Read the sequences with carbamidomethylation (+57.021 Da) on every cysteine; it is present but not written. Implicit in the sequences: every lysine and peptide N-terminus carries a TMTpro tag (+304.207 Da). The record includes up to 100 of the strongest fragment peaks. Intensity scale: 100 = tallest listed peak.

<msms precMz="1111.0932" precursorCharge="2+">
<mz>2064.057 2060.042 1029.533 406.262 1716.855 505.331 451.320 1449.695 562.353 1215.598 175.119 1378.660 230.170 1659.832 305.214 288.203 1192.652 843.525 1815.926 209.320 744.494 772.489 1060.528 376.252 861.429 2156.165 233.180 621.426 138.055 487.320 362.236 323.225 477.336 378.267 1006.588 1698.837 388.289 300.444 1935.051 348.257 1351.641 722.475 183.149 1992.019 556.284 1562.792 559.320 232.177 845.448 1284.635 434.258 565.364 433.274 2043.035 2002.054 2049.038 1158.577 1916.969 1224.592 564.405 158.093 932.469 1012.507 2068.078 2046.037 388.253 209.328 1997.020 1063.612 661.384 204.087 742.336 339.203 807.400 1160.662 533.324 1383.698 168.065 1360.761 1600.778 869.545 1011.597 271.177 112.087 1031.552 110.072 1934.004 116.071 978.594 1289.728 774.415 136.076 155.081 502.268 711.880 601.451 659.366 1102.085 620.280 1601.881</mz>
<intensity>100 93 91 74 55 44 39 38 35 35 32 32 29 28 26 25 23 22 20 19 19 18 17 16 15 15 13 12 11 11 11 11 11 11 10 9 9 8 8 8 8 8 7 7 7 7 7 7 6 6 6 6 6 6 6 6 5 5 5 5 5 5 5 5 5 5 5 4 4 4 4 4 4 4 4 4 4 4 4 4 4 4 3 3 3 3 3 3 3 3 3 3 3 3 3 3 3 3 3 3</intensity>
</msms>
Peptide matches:
1. TVGPIAYGEPSASQAAELR, 99%
Formula: C91[13C]7H158N24[15N]2O32 | Theoretical neutral mass: 2220.1711 Da | Precursor mass error: +0.3 ppm | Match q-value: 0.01 | Organism: Homo sapiens | Neutral mass: 2220.172 Da | Order taken from the database: P10-S11, S13-Q14, A15-E17
Annotated peaks:
- y1, 175.119
- y2, 288.203
- y5, 559.320
- y7, 774.415
- y8, 845.448
- y10, 1029.533
- y11, 1158.577
- y12, 1215.598
- y13, 1378.660
- y14, 1449.695
- y15, 1562.792
- y16, 1659.832
- y17, 1716.855
- y18, 1815.926
- b1, 406.262
- b2, 505.331
- b3, 562.353
- b5, 772.489
- b6, 843.525
- b7, 1006.588
- b8, 1063.612
- b9, 1192.652
- y1-NH3, 158.093
- y2-NH3, 271.177
- y10-NH3, 1012.507
- y17-H2O, 1698.837
- b2-H2O, 487.320
- b17-NH3, 1916.969
- a1, 378.267
- a2, 477.336
- a5, 744.494
- a7, 978.594
- parent-H2O^2+, 1102.085
- int. GP, 155.081
- int. GPIA, 339.203
- int. PIAYG, 502.268
- Imm-R-NH3, 112.087
- Imm-Y, 136.076
- intact tag, 305.214

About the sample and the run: Sample: Homo sapiens. Digestion: trypsin. Instrument: Q Exactive HF-X. Fragments with a clear isotope pattern were recalculated as singly charged ions.